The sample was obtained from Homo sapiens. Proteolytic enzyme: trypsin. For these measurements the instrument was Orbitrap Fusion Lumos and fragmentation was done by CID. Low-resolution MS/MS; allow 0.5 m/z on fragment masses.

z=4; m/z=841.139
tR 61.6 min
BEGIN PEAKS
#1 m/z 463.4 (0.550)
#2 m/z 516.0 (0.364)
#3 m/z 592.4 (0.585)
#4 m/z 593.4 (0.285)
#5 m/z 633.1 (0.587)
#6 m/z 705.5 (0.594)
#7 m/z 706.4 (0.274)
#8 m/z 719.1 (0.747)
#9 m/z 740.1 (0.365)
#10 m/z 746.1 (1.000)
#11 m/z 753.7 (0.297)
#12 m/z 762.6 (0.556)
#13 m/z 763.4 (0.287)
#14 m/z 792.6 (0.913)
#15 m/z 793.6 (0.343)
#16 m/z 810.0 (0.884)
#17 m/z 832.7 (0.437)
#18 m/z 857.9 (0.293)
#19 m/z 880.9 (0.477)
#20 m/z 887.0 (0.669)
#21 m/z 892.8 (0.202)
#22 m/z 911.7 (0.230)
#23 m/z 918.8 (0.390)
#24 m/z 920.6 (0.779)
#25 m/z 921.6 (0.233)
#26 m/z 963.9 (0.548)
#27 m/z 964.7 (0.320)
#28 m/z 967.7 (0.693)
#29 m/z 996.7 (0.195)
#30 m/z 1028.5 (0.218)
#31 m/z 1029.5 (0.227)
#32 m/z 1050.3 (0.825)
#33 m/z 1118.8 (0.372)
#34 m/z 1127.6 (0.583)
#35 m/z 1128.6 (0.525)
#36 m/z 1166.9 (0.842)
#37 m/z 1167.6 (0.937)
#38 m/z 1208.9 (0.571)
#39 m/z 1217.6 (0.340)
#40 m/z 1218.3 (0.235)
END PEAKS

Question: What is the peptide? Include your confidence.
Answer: (+229.16)-YC(+57.02)TETSGVHGDSPYGSGTMDTHSLESK(+229.16)
Assignment confidence: 0.99
Other contenders: nothing close

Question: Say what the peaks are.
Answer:
463.4 y2+
592.4 y3+
705.5 y4+
792.6 y5+
516.0 y7++
963.9 y16++
1167.6 y20++
1028.5 b7+
1127.6 b8+
633.1 b9++
719.1 b11++
762.6 b12++
892.8 b14++
1166.9 b20++
593.4 y3+ iso1
706.4 y4+ iso1
793.6 y5+ iso1
1128.6 b8+ iso1